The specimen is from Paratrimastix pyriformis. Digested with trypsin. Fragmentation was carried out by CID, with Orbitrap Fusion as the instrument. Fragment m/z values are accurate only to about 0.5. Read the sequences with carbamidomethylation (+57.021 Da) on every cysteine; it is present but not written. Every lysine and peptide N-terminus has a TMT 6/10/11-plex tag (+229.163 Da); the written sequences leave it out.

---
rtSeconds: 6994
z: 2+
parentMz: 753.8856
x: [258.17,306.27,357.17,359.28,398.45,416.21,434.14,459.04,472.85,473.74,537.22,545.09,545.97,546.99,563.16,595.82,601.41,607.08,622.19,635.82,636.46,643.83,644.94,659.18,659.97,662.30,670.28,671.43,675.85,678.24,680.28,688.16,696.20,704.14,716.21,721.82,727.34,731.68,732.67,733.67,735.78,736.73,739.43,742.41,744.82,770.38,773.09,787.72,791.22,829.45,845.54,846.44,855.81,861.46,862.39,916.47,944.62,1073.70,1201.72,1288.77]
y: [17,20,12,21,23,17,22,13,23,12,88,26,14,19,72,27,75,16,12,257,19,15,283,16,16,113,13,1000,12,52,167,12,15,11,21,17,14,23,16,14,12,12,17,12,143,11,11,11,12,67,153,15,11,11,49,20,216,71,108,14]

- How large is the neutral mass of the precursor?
  1505.757 Da, where the mass equals 2 times (m/z − 1.00728).

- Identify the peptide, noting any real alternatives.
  {"GATWSIVEQSAE": "99%"}

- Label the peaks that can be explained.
  944.62 b7
845.54 b6
744.82 p-H2O++
662.30 y6
1201.72 b9
563.16 y5
1073.70 b8
862.39 y8
545.09 y5-H2O
434.14 y4
306.27 y3
846.44 b6 13C

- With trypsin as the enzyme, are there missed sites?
  No.